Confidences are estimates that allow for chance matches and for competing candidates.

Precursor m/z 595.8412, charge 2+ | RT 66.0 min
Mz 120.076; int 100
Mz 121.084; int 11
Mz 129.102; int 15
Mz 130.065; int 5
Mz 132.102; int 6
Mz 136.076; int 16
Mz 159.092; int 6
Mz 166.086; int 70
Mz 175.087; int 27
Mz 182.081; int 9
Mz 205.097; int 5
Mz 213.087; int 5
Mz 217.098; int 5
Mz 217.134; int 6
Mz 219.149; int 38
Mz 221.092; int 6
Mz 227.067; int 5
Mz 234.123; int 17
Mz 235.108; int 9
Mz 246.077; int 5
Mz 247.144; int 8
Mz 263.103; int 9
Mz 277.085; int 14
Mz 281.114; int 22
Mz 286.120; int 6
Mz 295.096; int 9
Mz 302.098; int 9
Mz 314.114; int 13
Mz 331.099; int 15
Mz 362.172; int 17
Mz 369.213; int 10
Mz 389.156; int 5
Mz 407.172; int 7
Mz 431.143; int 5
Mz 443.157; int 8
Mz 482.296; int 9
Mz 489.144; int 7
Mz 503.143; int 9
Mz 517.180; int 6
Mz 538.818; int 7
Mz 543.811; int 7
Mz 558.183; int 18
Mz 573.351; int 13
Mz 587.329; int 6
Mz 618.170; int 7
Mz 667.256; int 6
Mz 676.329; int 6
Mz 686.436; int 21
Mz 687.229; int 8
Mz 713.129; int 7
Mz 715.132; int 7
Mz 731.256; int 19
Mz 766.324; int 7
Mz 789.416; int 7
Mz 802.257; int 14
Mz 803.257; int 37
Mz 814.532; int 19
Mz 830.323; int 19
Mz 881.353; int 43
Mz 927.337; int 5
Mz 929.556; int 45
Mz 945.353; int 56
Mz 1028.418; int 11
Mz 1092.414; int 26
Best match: NFDKIRVWL
Chance of being right: 90%
PTMs: none
Molecular formula: C57H87N15O13
Precursor mass error: +5.9 ppm
Backbone bonds with an ion: 6 of 8
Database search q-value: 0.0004
Source protein: Endoplasmic reticulum aminopeptidase 1 (ERAP1, Q9NZ08)
Location: 925-933
Organism: Homo sapiens
Precursor neutral mass: 1189.668 Da
Labelled peaks: y1+ = 132.102, y4+ = 573.351, y5+ = 686.436, y6+ = 814.532, y7+ = 929.556, y8++ = 538.818, a2+ = 234.123, p-NH3++ = 587.329, imm(W) = 159.092

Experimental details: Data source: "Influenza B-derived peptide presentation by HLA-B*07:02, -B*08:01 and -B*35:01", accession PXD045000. Species: Homo sapiens. Experimental condition: strain: C1R.B*35:01; material: B-lymphoblastoid cells; genotype: transfected with HLA-B*35:01; treatment: uninfected; extract: HLA class I peptides immunopurified with W6/32 antibody; fraction: pool 6. No protease was added before measurement. Recorded on Q Exactive.